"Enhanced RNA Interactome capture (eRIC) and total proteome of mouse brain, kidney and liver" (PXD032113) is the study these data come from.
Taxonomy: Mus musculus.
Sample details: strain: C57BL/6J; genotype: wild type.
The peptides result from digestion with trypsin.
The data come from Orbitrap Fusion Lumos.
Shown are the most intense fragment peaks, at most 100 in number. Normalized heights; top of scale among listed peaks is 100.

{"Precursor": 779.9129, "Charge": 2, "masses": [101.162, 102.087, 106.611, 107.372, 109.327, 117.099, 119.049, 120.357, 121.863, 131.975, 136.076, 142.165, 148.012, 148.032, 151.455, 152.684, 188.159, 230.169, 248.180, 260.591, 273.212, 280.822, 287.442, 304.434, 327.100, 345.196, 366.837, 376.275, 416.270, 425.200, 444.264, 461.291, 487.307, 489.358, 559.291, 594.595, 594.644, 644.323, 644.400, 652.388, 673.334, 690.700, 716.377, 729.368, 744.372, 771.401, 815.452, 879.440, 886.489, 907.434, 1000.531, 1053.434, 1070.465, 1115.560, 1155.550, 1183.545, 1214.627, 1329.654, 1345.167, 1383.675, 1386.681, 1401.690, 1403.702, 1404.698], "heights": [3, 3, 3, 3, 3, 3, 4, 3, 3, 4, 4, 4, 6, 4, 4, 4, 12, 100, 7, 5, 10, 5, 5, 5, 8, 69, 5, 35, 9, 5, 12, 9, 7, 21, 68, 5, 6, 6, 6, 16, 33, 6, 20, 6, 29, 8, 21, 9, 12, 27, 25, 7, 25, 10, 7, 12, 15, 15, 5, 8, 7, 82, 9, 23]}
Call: (+229.16)-DVDNAYM(+31.99)IK(+229.16)
Probability: 90%
Monoisotopic mass: 1557.8114 Da; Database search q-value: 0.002
Identified fragments:
- y1, 376.275
- y2, 489.358
- y3, 652.388
- y4, 815.452
- y5, 886.489
- y6, 1000.531
- y7, 1115.560
- y8, 1214.627
- b1, 345.196
- b2, 444.264
- b3, 559.291
- b4, 673.334
- b5, 744.372
- b6, 907.434
- b7, 1070.465
- b8, 1183.545
- b7-NH3, 1053.434
- a2, 416.270
- a5, 716.377
- a6, 879.440
- a8, 1155.550
- precursor-NH3²⁺, 771.401
- YM(+31.99) internal, 327.100
- imm. Y, 136.076
- whole tag, 230.169